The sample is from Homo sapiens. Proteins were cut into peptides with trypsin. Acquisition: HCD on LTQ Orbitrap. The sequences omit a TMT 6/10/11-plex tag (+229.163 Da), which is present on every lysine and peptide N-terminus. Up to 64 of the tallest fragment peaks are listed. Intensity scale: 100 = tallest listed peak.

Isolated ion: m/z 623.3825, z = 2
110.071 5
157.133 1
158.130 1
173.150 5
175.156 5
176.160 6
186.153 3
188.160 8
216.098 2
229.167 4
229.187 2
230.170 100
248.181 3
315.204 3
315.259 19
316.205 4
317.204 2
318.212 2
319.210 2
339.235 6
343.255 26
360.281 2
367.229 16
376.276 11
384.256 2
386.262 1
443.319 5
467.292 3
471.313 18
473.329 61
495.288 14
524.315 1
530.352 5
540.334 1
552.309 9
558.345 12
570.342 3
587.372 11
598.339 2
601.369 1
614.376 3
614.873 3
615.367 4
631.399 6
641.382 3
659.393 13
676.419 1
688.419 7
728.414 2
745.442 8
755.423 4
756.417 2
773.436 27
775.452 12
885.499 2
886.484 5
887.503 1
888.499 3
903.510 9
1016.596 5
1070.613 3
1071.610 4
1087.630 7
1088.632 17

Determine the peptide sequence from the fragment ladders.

Neutral mass 1244.750 Da (precursor m/z 623.3825, 2+).

y ions read from the C-terminal end; the starting point is water plus a proton (19.018):
y1 376.276: +357.258 = K(+229.16)
y2 473.329: +97.053 = P
y3 587.372: +114.043 = N
y4 688.419: +101.047 = T
y5 775.452: +87.033 = S
y6 903.510: +128.058 = Q
MH+ - last y ion: 342.25 = L/I with the terminal +229.16

Reading from the N-terminal end, the b series starts at a proton (1.007):
b1 343.255: +342.248 = L/I with the terminal +229.16
b2 471.313: +128.058 = Q
b3 558.345: +87.032 = S
b4 659.393: +101.048 = T
b5 773.436: +114.043 = N
Last b ion to MH+ minus water: 454.31 = a gap (could be K(+229.16) + P, in either order)

The matching sequence is LQSTNPK, which has a calculated mass of 1244.749 Da. The ladders do not distinguish L from I.

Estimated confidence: confident
Peak identities:
mz,ion
216.098,internal-QS
230.170,whole tag
315.259,a1
343.255,b1
376.276,y1
443.319,a2
471.313,b2
473.329,y2
530.352,a3
540.334,b3-H2O
558.345,b3
570.342,y3-NH3
587.372,y3
614.376,parent-H2O 2+
614.873,parent-NH3 2+
631.399,a4
641.382,b4-H2O
659.393,b4
688.419,y4
745.442,a5
755.423,b5-H2O
756.417,b5-NH3
773.436,b5
775.452,y5
885.499,y6-H2O
886.484,y6-NH3
903.510,y6